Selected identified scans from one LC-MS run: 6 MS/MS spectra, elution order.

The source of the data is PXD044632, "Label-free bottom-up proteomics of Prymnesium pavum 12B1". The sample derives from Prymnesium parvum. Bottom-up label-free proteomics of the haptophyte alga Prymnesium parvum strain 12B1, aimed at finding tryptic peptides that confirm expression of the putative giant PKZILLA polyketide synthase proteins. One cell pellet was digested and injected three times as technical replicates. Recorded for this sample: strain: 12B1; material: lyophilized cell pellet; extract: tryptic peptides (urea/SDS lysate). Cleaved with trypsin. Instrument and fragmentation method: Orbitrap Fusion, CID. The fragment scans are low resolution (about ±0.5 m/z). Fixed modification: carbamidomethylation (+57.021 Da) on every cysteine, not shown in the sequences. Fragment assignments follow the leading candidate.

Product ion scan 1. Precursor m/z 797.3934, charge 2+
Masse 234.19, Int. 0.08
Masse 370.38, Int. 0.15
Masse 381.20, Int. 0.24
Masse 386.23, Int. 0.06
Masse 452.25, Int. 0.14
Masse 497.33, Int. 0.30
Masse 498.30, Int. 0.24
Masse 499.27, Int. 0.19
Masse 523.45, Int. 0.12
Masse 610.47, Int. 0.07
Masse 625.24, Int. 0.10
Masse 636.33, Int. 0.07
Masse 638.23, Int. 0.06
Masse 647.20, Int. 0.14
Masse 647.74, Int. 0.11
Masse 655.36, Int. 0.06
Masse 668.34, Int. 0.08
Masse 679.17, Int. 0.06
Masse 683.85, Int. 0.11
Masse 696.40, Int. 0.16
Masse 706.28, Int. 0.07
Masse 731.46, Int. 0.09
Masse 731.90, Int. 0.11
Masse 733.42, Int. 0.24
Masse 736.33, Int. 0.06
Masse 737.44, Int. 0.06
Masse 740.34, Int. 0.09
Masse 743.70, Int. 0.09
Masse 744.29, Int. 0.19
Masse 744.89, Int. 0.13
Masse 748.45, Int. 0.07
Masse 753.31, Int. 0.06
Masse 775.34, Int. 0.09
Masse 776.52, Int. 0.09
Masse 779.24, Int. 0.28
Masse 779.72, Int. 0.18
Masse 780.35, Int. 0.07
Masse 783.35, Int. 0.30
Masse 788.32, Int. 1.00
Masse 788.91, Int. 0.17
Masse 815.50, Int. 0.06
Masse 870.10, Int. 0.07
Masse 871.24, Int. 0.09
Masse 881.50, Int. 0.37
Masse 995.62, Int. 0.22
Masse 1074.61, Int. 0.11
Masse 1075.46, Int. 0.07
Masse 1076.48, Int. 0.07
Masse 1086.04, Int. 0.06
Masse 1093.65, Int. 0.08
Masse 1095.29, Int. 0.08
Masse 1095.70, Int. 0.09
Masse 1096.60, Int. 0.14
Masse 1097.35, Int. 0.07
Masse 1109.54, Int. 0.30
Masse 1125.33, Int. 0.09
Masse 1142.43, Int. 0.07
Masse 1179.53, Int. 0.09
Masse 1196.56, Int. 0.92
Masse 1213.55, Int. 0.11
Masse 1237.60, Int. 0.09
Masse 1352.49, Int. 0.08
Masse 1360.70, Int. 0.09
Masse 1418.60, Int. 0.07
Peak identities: 234.19 is y2 | 381.20 is y3 | 452.25 is y4 | 523.45 is y5 | 610.47 is y6 | 655.36 is y13(2+) | 683.85 is y14(2+) | 696.40 is b8-NH3 | 731.46 is y15-H2O(2+) | 740.34 is y15(2+) | 783.35 is b9-NH3 | 788.32 is p-H2O(2+) | 881.50 is y9 | 995.62 is y10 | 1109.54 is y11 | 1142.43 is b13 | 1179.53 is y12-NH3 | 1196.56 is y12 | 1213.55 is b14 | 1360.70 is b15
Likeliest peptide: GGIGLSNNSPSSAAFSK
Conf.: 99%
Other possibilities: none
Species: Prymnesium parvum

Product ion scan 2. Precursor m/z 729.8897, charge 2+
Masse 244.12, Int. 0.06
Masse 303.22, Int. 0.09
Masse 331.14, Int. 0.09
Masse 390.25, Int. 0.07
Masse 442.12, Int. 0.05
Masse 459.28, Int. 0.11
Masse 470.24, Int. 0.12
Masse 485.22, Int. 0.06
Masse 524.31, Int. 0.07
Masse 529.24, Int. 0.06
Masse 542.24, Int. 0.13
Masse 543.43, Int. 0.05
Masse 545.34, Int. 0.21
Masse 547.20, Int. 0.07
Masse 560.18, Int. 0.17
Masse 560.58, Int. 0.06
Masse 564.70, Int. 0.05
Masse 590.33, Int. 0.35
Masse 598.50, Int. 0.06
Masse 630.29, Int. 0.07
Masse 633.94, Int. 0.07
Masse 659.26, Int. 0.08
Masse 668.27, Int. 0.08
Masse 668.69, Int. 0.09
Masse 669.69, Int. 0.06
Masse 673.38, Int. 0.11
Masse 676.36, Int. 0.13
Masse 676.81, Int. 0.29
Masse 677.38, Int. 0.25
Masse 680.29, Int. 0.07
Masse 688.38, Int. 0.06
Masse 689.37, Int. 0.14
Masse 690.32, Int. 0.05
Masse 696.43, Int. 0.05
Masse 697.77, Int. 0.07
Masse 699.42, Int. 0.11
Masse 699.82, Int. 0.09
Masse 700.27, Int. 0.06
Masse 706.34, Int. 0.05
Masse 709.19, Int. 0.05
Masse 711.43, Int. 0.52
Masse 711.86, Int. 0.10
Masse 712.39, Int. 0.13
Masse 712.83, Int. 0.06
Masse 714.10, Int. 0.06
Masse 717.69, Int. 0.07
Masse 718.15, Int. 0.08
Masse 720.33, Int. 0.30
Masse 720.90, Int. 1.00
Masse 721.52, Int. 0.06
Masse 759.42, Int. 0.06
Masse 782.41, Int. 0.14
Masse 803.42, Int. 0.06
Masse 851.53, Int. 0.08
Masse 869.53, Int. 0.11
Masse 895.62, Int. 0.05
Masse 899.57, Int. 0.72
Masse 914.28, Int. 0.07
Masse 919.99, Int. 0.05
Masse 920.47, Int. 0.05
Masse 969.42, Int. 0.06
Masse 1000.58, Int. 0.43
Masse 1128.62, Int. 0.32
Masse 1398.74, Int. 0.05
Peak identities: 303.22 is a4 | 331.14 is b4 | 390.25 is y3 | 442.12 is b5-NH3 | 459.28 is b5 | 485.22 is y4-H2O | 542.24 is b6-H2O | 543.43 is b6-H2O+i | 560.18 is b6 | 590.33 is y5 | 677.38 is y13-H2O(2+) | 689.37 is y6 | 690.32 is y6+i | 720.90 is p-H2O(2+) | 851.53 is b9-H2O | 869.53 is b9 | 899.57 is y8 | 1000.58 is y9 | 1128.62 is y10
Likeliest peptide: SSGVQTPIVSLNEK
Conf.: 90%
Other possibilities: none
Species: Prymnesium parvum

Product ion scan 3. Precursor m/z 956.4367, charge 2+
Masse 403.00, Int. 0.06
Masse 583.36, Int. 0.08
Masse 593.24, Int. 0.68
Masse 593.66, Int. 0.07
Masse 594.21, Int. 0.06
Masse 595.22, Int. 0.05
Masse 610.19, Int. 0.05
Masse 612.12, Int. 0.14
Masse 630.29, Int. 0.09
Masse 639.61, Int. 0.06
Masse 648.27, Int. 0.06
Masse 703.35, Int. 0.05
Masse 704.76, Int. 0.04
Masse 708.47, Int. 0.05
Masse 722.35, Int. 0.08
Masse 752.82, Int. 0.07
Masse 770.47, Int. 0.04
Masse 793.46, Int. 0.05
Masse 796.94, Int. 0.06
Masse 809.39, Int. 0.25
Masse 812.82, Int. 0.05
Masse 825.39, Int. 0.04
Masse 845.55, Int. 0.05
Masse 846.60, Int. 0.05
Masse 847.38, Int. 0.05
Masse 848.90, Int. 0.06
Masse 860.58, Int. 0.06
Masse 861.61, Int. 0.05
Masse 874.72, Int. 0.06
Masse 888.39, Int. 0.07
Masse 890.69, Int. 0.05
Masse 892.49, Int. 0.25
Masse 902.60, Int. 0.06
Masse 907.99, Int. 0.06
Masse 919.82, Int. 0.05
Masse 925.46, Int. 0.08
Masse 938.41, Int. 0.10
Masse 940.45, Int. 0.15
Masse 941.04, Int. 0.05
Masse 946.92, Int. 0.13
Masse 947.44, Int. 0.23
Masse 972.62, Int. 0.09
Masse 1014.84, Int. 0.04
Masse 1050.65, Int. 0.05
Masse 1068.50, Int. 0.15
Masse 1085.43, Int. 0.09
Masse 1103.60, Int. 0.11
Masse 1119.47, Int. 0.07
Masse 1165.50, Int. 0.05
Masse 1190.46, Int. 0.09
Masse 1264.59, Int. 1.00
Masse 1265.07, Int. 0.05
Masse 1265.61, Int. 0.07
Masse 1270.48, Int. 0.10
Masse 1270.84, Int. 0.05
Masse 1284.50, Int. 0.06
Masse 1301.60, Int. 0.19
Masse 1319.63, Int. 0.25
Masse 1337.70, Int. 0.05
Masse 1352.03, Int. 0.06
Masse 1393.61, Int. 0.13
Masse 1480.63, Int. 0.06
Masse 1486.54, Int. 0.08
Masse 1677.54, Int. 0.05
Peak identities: 593.24 is y5 | 630.29 is b7-H2O | 648.27 is b7 | 722.35 is y6 | 809.39 is y7 | 812.82 is y15(2+) | 940.45 is y8 | 947.44 is p-H2O(2+) | 972.62 is b10 | 1068.50 is y9 | 1085.43 is b11-H2O | 1103.60 is b11 | 1190.46 is b12 | 1264.59 is y11 | 1301.60 is b13-H2O | 1319.63 is b13 | 1393.61 is y12 | 1480.63 is y13
Likeliest peptide: LSSSGSEPVQMSEPSSFR
Conf.: 99%
Other possibilities: none
Species: Prymnesium parvum

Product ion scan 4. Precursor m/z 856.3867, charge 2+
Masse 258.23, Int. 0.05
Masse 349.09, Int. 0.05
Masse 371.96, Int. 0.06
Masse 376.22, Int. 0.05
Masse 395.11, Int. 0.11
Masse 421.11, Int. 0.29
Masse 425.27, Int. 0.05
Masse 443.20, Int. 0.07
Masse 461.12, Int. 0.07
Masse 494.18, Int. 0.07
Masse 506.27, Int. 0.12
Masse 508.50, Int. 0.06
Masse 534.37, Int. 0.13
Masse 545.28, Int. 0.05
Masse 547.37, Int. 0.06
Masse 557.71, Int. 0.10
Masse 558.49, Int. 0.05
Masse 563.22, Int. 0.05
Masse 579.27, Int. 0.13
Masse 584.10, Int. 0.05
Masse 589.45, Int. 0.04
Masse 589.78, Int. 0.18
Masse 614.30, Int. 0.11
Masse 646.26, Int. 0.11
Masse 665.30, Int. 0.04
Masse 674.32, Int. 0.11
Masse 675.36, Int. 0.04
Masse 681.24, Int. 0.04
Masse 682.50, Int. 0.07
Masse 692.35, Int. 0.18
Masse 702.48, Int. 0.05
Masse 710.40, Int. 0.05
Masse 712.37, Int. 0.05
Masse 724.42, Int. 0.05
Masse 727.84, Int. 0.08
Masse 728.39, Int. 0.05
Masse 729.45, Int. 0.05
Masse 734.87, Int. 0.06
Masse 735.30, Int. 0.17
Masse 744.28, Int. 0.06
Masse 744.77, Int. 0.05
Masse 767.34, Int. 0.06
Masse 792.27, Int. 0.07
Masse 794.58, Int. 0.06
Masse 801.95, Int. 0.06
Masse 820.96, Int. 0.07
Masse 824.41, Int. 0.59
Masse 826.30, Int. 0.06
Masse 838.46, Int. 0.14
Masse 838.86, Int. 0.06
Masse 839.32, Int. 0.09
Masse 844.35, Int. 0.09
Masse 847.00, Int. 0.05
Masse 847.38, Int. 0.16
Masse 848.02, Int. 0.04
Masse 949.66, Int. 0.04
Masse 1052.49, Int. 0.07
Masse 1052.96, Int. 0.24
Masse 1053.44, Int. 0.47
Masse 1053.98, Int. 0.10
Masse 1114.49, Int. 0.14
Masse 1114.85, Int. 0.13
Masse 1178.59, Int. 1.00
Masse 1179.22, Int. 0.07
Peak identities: 258.23 is b2 | 421.11 is b3 | 506.27 is a4 | 534.37 is b4 | 547.37 is y5 | 589.78 is y10(2+) | 646.26 is y11(2+) | 692.35 is b11(2+) | 794.58 is b6 | 847.38 is p-H2O(2+) | 1178.59 is y10
Likeliest peptide: WAYLPYSM[+15.9949]HM[+15.9949]AGPR
Conf.: 90%
Other possibilities: none
Species: Prymnesium parvum

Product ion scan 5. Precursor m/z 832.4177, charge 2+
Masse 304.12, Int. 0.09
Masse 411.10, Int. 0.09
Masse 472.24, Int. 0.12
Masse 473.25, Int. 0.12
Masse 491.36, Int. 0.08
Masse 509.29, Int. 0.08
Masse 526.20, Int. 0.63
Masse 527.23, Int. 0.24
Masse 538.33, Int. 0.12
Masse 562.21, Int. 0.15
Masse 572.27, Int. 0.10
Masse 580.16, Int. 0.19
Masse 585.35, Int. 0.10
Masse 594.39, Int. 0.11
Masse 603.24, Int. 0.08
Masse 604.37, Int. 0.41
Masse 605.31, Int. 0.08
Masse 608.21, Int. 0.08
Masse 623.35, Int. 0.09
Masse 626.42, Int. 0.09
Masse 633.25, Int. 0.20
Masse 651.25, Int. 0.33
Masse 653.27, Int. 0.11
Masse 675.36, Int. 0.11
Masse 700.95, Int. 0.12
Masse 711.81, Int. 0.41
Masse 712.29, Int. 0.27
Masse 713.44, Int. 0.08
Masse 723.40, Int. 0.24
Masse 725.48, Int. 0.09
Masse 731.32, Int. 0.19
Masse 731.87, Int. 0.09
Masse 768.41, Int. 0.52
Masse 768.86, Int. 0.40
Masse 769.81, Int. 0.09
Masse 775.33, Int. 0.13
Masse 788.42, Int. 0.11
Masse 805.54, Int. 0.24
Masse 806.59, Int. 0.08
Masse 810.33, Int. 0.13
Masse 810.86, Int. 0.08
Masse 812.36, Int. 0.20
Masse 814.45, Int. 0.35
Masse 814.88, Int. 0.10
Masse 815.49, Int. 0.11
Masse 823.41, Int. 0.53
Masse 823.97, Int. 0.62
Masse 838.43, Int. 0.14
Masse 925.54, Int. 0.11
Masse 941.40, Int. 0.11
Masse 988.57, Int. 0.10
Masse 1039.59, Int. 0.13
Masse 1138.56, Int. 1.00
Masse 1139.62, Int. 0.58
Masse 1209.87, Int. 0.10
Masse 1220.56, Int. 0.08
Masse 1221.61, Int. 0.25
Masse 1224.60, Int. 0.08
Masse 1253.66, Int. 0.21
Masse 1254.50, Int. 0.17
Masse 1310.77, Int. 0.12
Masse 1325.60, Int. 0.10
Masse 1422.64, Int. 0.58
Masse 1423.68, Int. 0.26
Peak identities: 572.27 is a5 | 594.39 is y5 | 711.81 is y12(2+) | 723.40 is y6 | 768.41 is y13(2+) | 823.41 is p-H2O(2+) | 838.43 is y7 | 941.40 is b8 | 1224.60 is y10 | 1325.60 is y11 | 1422.64 is y12 | 1423.68 is y12+i
Likeliest peptide: KLPTCLIDETSMQK
Conf.: 99%
Other possibilities: none
Species: Prymnesium parvum

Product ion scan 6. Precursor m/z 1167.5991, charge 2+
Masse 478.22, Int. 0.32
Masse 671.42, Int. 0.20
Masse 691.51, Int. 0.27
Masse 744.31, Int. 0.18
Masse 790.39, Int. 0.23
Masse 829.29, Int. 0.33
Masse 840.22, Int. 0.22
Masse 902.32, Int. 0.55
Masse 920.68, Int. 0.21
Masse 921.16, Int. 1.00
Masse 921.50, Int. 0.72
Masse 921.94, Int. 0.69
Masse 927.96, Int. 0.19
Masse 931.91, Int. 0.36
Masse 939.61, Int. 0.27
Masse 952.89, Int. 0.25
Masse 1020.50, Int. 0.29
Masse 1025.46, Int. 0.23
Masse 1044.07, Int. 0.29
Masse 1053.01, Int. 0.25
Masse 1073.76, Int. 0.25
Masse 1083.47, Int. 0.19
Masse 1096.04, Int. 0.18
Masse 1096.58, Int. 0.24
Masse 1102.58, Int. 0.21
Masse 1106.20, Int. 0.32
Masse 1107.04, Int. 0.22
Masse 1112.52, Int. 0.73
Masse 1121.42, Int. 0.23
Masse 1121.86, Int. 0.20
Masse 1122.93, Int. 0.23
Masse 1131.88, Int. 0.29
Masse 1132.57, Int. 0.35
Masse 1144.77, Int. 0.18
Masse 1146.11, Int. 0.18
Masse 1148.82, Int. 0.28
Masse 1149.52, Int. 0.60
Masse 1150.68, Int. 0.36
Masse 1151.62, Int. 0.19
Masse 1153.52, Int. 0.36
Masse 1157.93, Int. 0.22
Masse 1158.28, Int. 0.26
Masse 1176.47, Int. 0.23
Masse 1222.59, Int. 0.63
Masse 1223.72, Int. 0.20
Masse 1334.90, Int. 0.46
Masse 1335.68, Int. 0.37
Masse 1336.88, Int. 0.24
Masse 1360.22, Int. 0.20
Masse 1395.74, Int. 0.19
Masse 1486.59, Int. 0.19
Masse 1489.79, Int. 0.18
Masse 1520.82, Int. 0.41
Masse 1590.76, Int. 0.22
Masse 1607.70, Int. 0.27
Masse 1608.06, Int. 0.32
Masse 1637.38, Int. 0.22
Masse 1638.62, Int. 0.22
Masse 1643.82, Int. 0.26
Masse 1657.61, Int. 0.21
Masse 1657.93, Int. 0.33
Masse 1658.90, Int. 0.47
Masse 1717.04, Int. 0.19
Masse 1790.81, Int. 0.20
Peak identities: 790.39 is y8 | 1020.50 is y10 | 1112.52 is b11 | 1121.42 is y11 | 1222.59 is y12 | 1223.72 is y12+i | 1335.68 is y13 | 1336.88 is y13+i | 1520.82 is y15 | 1590.76 is y16-NH3 | 1607.70 is y16 | 1643.82 is b16
Likeliest peptide: LIQVSDASGQLTTTEVASGELSK
Conf.: 90%
Other possibilities: none
Species: Prymnesium parvum